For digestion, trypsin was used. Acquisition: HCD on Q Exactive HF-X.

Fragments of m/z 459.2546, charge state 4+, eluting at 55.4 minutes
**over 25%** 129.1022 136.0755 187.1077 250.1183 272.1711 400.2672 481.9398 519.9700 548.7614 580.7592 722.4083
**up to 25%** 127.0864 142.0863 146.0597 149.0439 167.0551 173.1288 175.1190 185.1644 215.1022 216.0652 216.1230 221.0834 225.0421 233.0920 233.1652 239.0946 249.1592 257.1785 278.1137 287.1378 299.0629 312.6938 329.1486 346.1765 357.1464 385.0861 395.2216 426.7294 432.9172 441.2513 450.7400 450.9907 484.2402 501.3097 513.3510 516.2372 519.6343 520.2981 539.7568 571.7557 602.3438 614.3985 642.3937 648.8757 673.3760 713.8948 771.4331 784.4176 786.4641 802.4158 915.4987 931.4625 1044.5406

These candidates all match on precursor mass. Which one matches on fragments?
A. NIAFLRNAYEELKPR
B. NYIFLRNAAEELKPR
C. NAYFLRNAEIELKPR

(B)

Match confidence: 0.99
Assigned peaks:
175.1190	y1
272.1711	y2
400.2672	y3
513.3510	y4
257.1785	y4++
642.3937	y5
771.4331	y6
395.2216	y10+++
648.8757	y11++
432.9172	y11+++
722.4083	y12++
481.9398	y12+++
519.6343	y13+++
278.1137	b2
312.6938	y5-H2O++
713.8948	y12-NH3++
250.1183	a2
136.0755	imm(Y)
519.9700	y13+++ isotope